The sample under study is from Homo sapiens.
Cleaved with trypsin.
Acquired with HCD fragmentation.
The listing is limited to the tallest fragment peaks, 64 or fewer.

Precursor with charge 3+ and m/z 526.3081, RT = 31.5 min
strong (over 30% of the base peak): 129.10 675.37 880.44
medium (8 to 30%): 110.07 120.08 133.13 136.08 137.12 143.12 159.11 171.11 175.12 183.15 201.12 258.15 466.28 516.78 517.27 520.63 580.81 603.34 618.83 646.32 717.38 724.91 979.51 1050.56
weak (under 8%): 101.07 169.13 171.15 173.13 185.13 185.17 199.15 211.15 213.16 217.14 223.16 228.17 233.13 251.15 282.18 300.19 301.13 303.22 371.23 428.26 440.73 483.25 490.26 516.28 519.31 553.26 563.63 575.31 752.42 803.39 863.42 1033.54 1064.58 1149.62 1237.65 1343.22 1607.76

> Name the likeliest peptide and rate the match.
1) KVLSVAVYNHYKR, probability 99%

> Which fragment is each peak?
H immonium = 110.07; Y immonium = 136.08; internal VA-CO = 143.12; internal VA = 171.11; internal LS-CO = 173.13; y1 = 175.12; internal VL-CO = 185.17; internal LS = 201.12; b2-NH3 = 211.15; internal VL = 213.16; b2 = 228.17; internal SVA = 258.15; internal VLS-H2O = 282.18; internal VLS = 300.19; internal HY = 301.13; y2 = 303.22; internal LSVA = 371.23; y6²⁺ = 440.73; y3 = 466.28; y7²⁺ = 490.26; y8-NH3²⁺ = 517.27; precursor-NH3³⁺ = 520.63; y9²⁺ = 575.31; y4 = 603.34; y10²⁺ = 618.83; y11²⁺ = 675.37; y5 = 717.38; y12²⁺ = 724.91; y6-NH3 = 863.42; y6 = 880.44; y7 = 979.51; y8-NH3 = 1033.54; y8 = 1050.56; y9 = 1149.62

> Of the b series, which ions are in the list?
b2.

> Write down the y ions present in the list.
y1, y2, y3, y4, y5, y6, y7, y8, y9, y10, y11 and y12.